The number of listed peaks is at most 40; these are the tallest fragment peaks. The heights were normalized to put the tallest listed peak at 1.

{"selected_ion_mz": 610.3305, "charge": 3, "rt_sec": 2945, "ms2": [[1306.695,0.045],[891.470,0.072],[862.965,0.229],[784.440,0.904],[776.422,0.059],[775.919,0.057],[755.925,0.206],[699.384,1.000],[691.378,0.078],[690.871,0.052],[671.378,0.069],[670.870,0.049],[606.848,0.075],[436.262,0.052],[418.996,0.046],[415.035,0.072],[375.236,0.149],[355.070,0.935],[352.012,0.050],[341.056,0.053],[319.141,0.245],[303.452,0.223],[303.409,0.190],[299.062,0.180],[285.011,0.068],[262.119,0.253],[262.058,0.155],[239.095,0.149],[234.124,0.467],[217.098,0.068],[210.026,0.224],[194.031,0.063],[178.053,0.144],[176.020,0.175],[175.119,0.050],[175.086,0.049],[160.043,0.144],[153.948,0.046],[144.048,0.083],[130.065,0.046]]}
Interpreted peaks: 175.119 y1; 234.124 a2; 262.119 b2; 319.141 b3; 375.236 y3; 436.262 y7++; 606.848 y10++; 670.870 y11++; 690.871 y12-NH3++; 691.378 y12-NH3++ M+1; 699.384 y12++; 755.925 y13++; 784.440 y14++
Match: NFGIGQNVQPKRDLSR
Match confidence: 0.99
Alternatives: nothing close
Mods: none; Calculated mass: 1827.9704 Da; Precursor mass error: -0.4 ppm; Cleavages seen: 8 of 15; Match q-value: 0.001; Observed mass: 1827.970 Da; Order taken from the database: N1-F2, N7-Q9, P10-D13, L14-S15

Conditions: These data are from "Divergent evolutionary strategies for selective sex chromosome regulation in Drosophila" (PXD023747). Taxon: Drosophila virilis. Sample conditions: treatment: FLAG-only control pull-down; extract: anti-FLAG affinity purification, on-bead tryptic digest. Proteins were cut into peptides with trypsin. These are HCD spectra acquired on Q Exactive HF.